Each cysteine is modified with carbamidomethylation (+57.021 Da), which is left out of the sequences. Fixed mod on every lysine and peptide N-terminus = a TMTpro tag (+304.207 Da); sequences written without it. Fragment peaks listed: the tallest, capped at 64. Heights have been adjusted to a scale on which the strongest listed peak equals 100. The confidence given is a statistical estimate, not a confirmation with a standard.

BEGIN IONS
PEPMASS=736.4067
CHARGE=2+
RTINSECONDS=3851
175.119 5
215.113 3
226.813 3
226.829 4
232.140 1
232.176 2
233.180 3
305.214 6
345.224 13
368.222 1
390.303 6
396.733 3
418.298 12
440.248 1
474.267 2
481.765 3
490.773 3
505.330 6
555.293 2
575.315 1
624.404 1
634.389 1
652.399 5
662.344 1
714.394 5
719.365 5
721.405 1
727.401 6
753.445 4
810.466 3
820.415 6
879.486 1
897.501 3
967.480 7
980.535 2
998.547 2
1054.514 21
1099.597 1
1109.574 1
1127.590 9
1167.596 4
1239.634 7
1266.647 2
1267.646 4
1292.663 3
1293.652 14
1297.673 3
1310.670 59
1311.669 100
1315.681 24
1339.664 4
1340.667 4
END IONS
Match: LSFTGSTEIGR (confident, 99%)
Formula: C58[13C]7H107N15[15N]2O21 | Precursor error: -1.0 ppm | Matched intensity: 35% | Cleavages seen: 10 of 10 | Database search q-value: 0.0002 | Precursor neutral mass: 1470.799 Da | Order taken from the database: none
Fragment annotation: 1054.514 = y_10 | 345.224 = y_3 | 418.298 = b_1 | 1127.590 = b_8 | 967.480 = y_9 | 727.401 = precursor-H2O^2 | 390.303 = a_1 | 820.415 = y_8 | 305.214 = cleaved tag | 505.330 = b_2 | 652.399 = b_3 | 719.365 = y_7 | 175.119 = y_1 | 753.445 = b_4 | 215.113 = y_2-NH3 | 897.501 = b_6 | 810.466 = b_5 | 998.547 = b_7 | 474.267 = y_4 | 980.535 = b_7-H2O | 624.404 = a_3 | 879.486 = b_6-H2O | 232.140 = y_2 | 662.344 = y_6 | 634.389 = b_3-H2O | 1099.597 = a_8 | 1109.574 = b_8-H2O | 575.315 = y_5

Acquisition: The peptides come from proteins digested with trypsin. The experiment used Orbitrap Fusion Lumos as its mass spectrometer.